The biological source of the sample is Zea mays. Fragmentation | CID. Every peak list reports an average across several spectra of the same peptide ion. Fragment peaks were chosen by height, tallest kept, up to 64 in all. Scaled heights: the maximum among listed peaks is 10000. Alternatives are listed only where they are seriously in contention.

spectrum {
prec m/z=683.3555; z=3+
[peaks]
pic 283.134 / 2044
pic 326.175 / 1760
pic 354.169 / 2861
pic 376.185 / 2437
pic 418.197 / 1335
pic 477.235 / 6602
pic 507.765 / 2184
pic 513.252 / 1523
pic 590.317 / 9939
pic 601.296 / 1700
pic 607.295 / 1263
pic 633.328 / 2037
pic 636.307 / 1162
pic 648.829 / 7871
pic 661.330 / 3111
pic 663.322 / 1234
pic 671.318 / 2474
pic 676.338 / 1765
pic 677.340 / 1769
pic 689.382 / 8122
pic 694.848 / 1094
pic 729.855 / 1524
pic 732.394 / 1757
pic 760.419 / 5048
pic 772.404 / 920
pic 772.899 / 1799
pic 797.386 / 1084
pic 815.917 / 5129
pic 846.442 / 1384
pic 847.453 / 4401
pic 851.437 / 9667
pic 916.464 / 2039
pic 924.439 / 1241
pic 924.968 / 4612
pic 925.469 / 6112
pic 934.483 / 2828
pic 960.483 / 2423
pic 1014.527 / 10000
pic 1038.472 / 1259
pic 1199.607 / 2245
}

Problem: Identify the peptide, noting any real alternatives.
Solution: GAAFASRPPSTASSAVLTSGGR
Match confidence: near certain

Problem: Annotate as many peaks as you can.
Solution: y6 at 590.317, y18++ at 851.437, y7 at 689.382, y5 at 477.235, y19++ isotope at 925.469, y17++ at 815.917, y8 at 760.419, y19++ at 924.968, y9 at 847.453, b7 at 661.330, y10 at 934.483, b15-H2O++ at 671.318, y4 at 376.185, y20++ at 960.483, y10-H2O at 916.464, a7 at 633.328, precursor-H2O+++ at 677.340, b13++ at 601.296, b16++ at 729.855, b11-H2O++ at 513.252, b5 at 418.197, b10-H2O at 924.439, y16++ at 772.404

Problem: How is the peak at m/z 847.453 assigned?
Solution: Identity of m/z 847.453: y9 - the last 9 residues (SAVLTSGGR), charge 1+.

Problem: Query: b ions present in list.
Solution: b5, b7, b13 and b16.

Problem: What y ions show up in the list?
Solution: y4, y5, y6, y7, y8, y9, y10, y16, y17, y18, y19 and y20.